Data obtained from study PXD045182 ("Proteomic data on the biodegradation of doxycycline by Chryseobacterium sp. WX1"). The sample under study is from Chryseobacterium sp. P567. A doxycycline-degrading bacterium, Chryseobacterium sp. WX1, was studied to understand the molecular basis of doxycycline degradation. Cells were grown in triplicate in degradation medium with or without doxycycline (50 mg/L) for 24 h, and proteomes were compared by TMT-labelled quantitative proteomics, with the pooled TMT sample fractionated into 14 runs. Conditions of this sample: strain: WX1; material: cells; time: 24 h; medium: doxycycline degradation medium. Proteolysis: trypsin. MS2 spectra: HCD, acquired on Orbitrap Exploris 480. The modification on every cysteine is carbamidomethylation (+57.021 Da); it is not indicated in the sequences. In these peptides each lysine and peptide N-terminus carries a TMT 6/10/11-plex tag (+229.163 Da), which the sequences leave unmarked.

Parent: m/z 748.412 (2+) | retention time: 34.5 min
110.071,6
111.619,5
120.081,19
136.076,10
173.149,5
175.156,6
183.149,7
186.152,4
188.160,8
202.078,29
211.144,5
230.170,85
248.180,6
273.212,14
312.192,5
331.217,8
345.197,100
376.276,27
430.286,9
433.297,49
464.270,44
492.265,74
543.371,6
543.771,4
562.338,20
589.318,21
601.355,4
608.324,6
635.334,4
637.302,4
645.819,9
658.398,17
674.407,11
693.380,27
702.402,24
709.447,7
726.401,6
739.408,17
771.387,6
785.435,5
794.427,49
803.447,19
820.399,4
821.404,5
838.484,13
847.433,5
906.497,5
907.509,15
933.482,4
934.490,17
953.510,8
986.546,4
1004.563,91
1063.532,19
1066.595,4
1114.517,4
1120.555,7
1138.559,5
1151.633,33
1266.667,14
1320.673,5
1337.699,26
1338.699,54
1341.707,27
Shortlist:
* DFPITMEGK - very strong
Modified residues: only the fixed ones
Cleavages seen: 8 of 8
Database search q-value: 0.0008
Observed mass: 1494.809 Da
Residues the ladder does not order: none
Peak assignments:
mz,ion
120.08,imm. F
183.15,int. PI-CO
211.14,int. PI
230.17,intact tag
312.19,int. PIT
345.20,b1
376.28,y1
433.30,y2
464.27,a2
492.27,b2
562.34,y3
589.32,b3
674.41,a4
693.38,y4
702.40,b4
739.41,precursor-H2O 2+
785.44,b5-H2O
794.43,y5
803.45,b5
906.50,a6
907.51,y6
934.49,b6
986.55,y7-H2O
1004.56,y7
1063.53,b7
1120.56,b8
1151.63,y8